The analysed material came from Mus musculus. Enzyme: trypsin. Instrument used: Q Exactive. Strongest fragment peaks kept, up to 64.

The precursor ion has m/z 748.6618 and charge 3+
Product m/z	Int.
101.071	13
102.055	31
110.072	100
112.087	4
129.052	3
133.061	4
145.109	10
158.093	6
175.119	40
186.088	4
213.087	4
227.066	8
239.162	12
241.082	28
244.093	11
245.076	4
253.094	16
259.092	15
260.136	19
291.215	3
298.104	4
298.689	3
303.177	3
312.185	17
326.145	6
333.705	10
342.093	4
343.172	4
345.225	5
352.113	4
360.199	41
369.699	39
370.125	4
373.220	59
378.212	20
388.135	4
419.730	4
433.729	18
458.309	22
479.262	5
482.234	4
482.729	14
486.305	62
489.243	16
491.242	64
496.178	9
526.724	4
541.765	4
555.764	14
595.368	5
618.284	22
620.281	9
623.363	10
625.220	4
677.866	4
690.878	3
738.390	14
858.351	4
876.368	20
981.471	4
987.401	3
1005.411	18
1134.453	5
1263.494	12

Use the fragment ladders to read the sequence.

The precursor at m/z 748.6618, charge 3+, has a neutral mass of 2242.964 Da.

The y series is read from the C-terminus and starts from water plus a proton (19.018):
y1 175.119: +156.101 = R
y2 303.177: +128.058 = Q
y3 360.199: +57.022 = G
y4 489.243: +129.044 = E
y5 618.284: +129.041 = E
y7 876.368: +258.084 = perhaps E + E
y8 1005.411: +129.043 = E
y9 1134.453: +129.042 = E
y10 1263.494: +129.041 = E
Gap between the last y ion and the whole peptide (MH+): 980.48 = unidentified residues

b ions: N-terminus first, starting mass one proton (1.007):
b1 260.136: +259.129 = D with the terminal +144.10
b2 373.220: +113.084 = L/I
b3 486.305: +113.085 = L/I
b4 623.363: +137.058 = H
b5 738.390: +115.027 = D
b7 981.471: +243.081 = possibly D + Q, or E + N, or G + W (order not shown)

These singly charged ions give only part of the sequence: (itraq4)-DLLHD<gap 243.081>EEE<gap 258.084>EEGQR. Any L could be I.

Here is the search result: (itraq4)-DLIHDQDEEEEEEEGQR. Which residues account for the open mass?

The gap of 243.081 is QD, calculated 243.086.
The gap of 258.084 is EE, calculated 258.085.
Calculated mass 2242.958 Da; observed 2242.964 Da.

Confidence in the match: very high
Annotation:
  175.119 y1
  303.177 y2
  360.199 y3
  489.243 y4
  618.284 y5
  876.368 y7
  1005.411 y8
  1134.453 y9
  1263.494 y10
  260.136 b1
  373.220 b2
  486.305 b3
  623.363 b4
  312.185 b4 2+
  738.390 b5
  369.699 b5 2+
  433.729 b6 2+
  981.471 b7
  491.242 b7 2+
  555.764 b8 2+
  620.281 b9 2+
  158.093 y1-NH3
  343.172 y3-NH3
  858.351 y7-H2O
  987.401 y8-H2O
  482.234 b7-H2O 2+
  482.729 b7-NH3 2+
  345.225 a2
  458.309 a3
  595.368 a4
  186.088 int. GQ
  227.066 int. DE-H2O
  241.082 int. EE-H2O
  244.093 int. DQ
  245.076 int. DE
  253.094 int. HD
  259.092 int. EE
  370.125 int. EEE-H2O
  388.135 int. EEE
  479.262 int. LIHD
  496.178 int. HDQD
  101.071 Q immonium
  102.055 E immonium
  110.072 H immonium
  112.087 R-NH3 immonium
  145.109 intact tag